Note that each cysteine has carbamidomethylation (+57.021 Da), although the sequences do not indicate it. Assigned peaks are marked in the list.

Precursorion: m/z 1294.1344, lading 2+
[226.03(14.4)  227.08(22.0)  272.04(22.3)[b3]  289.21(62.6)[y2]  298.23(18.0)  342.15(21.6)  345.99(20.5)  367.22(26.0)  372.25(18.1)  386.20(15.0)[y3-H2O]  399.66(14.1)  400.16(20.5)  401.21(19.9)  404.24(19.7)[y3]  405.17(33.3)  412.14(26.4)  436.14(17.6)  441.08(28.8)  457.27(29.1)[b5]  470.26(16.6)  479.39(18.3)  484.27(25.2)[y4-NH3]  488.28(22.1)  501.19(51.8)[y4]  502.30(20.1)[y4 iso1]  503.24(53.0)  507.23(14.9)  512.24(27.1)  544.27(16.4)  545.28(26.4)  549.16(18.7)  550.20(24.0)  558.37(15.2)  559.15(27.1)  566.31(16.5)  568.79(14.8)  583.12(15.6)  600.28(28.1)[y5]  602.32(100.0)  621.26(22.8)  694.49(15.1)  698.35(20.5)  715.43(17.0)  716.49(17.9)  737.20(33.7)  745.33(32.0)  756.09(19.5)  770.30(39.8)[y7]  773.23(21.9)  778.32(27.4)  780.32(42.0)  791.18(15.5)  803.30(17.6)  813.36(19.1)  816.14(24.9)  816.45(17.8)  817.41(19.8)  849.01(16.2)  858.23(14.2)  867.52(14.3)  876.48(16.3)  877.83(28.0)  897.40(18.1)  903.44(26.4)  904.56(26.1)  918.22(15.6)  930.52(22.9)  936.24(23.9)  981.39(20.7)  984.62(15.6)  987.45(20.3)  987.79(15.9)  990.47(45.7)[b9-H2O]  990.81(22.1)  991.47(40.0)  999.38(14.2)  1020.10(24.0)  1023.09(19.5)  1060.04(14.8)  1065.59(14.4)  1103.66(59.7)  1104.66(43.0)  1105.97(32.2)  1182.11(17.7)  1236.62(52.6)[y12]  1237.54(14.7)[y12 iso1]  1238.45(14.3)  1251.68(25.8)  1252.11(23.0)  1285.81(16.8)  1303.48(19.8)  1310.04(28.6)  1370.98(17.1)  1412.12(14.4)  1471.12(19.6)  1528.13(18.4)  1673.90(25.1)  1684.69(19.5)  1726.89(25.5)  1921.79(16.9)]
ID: AEAANFPFCTIEPNVGVVAVPDNR - 0.90
PTMs: only the fixed ones
Molecular formula: C114H175N31O36S
Theoretical neutral mass: 2586.2537 Da
Error: +0.2 ppm
Matched intensity: 18%
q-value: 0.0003
Protein: Ribosome-binding ATPase YchF (ychF, Q116H3)
Location: 27-50
Protein's organism: Trichodesmium erythraeum

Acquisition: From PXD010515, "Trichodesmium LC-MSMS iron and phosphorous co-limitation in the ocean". Species: Trichodesmium erythraeum IMS101. Recorded for this sample: strain: IMS101. The protein sample was treated with trypsin for digestion. MS instrument: Orbitrap Fusion. Fragments were measured at unit resolution, so match them within 0.5 m/z.